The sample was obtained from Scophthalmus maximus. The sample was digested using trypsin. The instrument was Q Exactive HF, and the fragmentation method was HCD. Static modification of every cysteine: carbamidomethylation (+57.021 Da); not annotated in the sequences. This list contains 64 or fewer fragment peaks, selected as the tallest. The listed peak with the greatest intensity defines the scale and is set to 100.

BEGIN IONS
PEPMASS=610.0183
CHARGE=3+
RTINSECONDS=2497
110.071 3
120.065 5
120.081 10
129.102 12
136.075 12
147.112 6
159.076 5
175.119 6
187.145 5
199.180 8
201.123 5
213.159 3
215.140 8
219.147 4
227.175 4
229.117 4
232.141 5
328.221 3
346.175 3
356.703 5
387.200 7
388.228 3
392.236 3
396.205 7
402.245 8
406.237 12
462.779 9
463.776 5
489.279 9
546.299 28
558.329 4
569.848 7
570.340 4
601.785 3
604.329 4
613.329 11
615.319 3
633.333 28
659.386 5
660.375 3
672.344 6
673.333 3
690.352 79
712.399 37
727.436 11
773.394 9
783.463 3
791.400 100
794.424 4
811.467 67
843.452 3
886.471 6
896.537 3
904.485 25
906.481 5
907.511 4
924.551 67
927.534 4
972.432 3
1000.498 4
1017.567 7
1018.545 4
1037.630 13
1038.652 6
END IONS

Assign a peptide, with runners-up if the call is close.
KNIAGEVVLITGSGSGIGR (strong)

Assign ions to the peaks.
159.08: int(TG)
175.12: y1
187.15: int(IT-28)
199.18: int(LI-28)
201.12: int(EV-28)
213.16: int(VL)
215.14: int(IT)
227.18: int(LI)
229.12: int(EV)
232.14: y2
328.22: int(LIT)
356.70: b7(2+)
387.20: y9-18(2+)
396.21: y9(2+)
402.25: y4
406.24: b8(2+)
462.78: b9(2+)
489.28: y5
546.30: y6
569.85: b11(2+)
613.33: b6
615.32: y7-18
633.33: y7
672.34: y8-18
690.35: y8
712.40: b7
773.39: y9-18
791.40: y9
811.47: b8
886.47: y10-18
904.49: y10
924.55: b9
1017.57: y11
1037.63: b10

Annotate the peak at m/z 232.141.
The m/z 232.141 peak is y2, meaning the last 2 residues (GR), charge 1+.

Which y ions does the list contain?
y1, y2, y4, y5, y6, y7, y8, y9, y10 and y11.

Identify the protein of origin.
Synenkephalin (F2P81_001138, A0A6A4TQH0), residues 308 to 326 (shared; other genes: 2).